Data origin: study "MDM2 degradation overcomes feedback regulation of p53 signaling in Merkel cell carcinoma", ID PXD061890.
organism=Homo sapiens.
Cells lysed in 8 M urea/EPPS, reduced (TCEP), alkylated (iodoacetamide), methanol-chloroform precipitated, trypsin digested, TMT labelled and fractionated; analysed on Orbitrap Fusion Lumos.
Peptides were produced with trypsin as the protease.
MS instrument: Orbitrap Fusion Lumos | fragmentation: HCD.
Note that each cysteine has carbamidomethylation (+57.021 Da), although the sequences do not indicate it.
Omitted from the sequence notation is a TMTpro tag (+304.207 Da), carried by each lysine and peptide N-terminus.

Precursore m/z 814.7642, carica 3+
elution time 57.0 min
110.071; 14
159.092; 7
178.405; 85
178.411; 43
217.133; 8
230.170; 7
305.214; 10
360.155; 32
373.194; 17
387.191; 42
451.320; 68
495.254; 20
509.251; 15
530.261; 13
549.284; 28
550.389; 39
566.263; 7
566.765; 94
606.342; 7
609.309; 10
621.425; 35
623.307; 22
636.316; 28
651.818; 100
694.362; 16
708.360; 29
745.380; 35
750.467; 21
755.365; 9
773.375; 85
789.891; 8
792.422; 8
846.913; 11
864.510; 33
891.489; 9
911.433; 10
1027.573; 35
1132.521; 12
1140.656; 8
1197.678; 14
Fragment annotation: 451.320 y1 +K, 550.389 y2 +V, 621.425 y3 +A, 750.467 y4 +E, 864.510 y5 +N, 1027.573 y6 +Y, 1140.656 y7 +L, 1197.678 y8 +G, 549.284 b2 +ED, 636.316 b3 +S, 773.375 b4 +H, 387.191 b4(2+), 509.251 b6(2+) +PF, 1132.521 b7 +D, 566.765 b7(2+), 623.307 b8(2+) +L, 651.818 b9(2+) +G, 708.360 b10(2+) +L, 789.891 b11(2+) +Y, 846.913 b12(2+) +N, 911.433 b13(2+) +E, 755.365 b4-H2O, 745.380 a4, 360.155 int(PFD), 530.261 int(PFDLG), 110.071 Imm-H, 305.214 whole tag
Top hit: EDSHPFDLGLYNEAVK
Assignment confidence: 0.99
Chemical formula: C98[13C]14H170N22[15N]4O34; Precursor mass error: -0.7 ppm; Protein's organism: Homo sapiens; Stretches of unproven order: E1-D2, P5-F6